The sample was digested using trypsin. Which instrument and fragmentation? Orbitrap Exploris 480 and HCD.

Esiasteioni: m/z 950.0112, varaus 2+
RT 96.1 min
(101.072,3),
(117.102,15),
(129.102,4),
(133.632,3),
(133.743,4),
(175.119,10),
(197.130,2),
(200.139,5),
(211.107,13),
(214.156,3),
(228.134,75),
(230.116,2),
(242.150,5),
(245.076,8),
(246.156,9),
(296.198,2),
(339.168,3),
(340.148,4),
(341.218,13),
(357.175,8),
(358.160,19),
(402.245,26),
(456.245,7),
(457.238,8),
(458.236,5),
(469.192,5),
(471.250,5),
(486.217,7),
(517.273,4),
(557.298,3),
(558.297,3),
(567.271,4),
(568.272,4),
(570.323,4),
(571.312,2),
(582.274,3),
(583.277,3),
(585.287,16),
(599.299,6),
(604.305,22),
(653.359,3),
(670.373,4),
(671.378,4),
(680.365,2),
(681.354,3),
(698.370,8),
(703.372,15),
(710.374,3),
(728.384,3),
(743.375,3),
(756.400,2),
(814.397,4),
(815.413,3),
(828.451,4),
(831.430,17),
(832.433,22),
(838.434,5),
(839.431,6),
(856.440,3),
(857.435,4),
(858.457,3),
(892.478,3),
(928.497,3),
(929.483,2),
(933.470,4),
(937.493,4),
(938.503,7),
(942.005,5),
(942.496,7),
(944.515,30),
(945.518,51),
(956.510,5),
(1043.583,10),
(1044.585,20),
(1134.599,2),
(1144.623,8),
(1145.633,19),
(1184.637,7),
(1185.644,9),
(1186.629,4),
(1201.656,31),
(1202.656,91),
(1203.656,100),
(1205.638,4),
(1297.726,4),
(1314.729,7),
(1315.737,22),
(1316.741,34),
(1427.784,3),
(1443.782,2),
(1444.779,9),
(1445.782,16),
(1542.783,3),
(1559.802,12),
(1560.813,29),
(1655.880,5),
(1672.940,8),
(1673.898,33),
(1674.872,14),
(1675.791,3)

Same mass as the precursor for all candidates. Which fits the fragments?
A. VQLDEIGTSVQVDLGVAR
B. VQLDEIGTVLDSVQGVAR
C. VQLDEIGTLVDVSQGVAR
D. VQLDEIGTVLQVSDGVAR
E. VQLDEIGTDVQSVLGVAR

It's D: VQLDEIGTVLQVSDGVAR. Matches (b and y ions) = 14 for A, 16 for B, 15 for C, 19 for D and 14 for E.

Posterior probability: 0.99
Peak annotations:
- 175.119: y1
- 246.156: y2
- 402.245: y4
- 517.273: y5
- 604.305: y6
- 703.372: y7
- 831.430: y8
- 944.515: y9
- 1043.583: y10
- 1144.623: y11
- 1201.656: y12
- 1314.729: y13
- 1443.782: y14
- 228.134: b2
- 341.218: b3
- 456.245: b4
- 585.287: b5
- 698.370: b6
- 856.440: b8
- 814.397: y8-NH3
- 211.107: b2-NH3
- 567.271: b5-H2O
- 680.365: b6-H2O
- 838.434: b8-H2O
- 937.493: b9-H2O
- 200.139: a2
- 670.373: a6
- 340.148: int(LDE-H2O)
- 357.175: int(QLD)
- 358.160: int(LDE)
- 486.217: int(QLDE)
- 101.072: immonium Q